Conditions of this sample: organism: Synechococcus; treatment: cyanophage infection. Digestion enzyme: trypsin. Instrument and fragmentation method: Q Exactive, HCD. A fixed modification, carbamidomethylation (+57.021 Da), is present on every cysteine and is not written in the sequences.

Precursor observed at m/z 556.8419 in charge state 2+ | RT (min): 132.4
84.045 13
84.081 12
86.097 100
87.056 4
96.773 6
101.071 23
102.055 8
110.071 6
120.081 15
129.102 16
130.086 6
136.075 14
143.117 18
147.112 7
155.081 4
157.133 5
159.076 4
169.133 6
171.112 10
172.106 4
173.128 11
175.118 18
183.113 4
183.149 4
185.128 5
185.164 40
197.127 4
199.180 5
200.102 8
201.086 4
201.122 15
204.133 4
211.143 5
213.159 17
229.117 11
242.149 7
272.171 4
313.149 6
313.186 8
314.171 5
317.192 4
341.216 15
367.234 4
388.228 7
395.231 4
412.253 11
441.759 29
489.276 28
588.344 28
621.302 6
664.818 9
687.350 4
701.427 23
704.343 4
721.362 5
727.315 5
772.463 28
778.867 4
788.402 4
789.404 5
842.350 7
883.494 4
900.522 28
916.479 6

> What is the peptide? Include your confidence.
VIQALVTAAAR 99%

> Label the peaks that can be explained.
imm L/I: 86.097
a(2): 185.164
y(9)-H2O²⁺: 441.759
y(9): 900.522
y(6): 588.344
y(5): 489.276
y(8): 772.463
y(7): 701.427
imm Q: 101.071
y(1): 175.118
b(2): 213.159
VT internal: 201.122
b(3): 341.216
imm Q-NH3: 84.045
VT-CO internal: 173.128
b(4): 412.253
IQA internal: 313.186
QA internal: 200.102
y(4): 388.228
IQ internal: 242.149
AL internal: 185.128
AL-CO internal: 157.133
y(9)-NH3: 883.494
b(4)-NH3: 395.231
y(3): 317.192
VT-H2O internal: 183.113
QA-CO internal: 172.106

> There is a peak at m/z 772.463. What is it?
At m/z 772.463 the ion is y(8), which denotes the last 8 residues (ALVTAAAR), charge 1+.

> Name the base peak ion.
The ion observed at m/z 86.097 is imm L/I. It represents the immonium ion of leucine or isoleucine.